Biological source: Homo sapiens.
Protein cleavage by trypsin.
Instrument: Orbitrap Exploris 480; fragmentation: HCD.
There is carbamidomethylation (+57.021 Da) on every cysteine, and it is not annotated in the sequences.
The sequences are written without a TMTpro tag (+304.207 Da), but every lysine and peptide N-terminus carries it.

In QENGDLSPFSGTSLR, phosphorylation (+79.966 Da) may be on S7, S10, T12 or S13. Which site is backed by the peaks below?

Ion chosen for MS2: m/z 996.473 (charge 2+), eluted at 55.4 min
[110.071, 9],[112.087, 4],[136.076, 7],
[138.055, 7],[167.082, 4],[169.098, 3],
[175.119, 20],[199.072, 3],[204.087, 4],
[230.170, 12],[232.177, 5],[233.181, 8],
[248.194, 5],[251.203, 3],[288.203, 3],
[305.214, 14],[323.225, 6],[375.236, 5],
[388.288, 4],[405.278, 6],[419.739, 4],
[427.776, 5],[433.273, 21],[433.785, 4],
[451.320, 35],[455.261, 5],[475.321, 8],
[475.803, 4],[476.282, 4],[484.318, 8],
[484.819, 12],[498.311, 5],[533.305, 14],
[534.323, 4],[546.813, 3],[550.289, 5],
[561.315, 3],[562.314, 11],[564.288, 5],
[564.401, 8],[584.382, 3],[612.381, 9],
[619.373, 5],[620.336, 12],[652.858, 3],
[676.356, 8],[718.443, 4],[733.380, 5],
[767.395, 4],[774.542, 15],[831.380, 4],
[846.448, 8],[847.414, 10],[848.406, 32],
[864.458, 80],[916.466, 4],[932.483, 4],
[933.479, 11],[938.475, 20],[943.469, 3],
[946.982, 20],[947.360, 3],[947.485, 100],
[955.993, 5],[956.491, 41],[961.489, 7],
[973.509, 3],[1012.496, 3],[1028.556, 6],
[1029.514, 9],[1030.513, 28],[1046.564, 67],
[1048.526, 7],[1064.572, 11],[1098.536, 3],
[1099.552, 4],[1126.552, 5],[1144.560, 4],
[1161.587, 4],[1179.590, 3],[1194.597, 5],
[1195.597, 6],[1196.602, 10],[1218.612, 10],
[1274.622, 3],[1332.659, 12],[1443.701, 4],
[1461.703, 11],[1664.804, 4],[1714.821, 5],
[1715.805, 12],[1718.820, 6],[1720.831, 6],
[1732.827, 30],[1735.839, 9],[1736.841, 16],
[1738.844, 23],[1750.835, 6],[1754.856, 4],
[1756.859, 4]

It is on S7, making the peptide QENGDLS[Phospho]PFSGTSLR. Ion evidence (y6+ at 620.336 and y8+ at 864.458) fits S7, not S10. A fit to y5+ at 533.305, y6+ at 620.336 and y8+ at 864.458 is obtained with S7 and not with T12. A fit to y5+ at 533.305, y6+ at 620.336 and y8+ at 864.458 is obtained with S7 and not with S13.

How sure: 99%
Peak identities: 175.119 (y1+), 288.203 (y2+), 375.236 (y3+), 476.282 (y4+), 533.305 (y5+), 620.336 (y6+), 864.458 (y8+), 433.273 (b1+), 562.314 (b2+), 676.356 (b3+), 733.380 (b4+), 848.406 (b5+), 961.489 (b6+), 846.448 (y8-H2O+), 933.479 (y9-H3PO4+), 1046.564 (y10-H3PO4+), 1161.587 (y11-H3PO4+), 1218.612 (y12-H3PO4+), 1332.659 (y13-H3PO4+), 1461.703 (y14-H3PO4+), 831.380 (b5-NH3+), 1030.513 (b7-H3PO4+), 1274.622 (b9-H3PO4+), 405.278 (a1+), 534.323 (a2+), 947.485 (parent-H3PO4++), 112.087 (imm(R-NH3)), 305.214 (whole tag)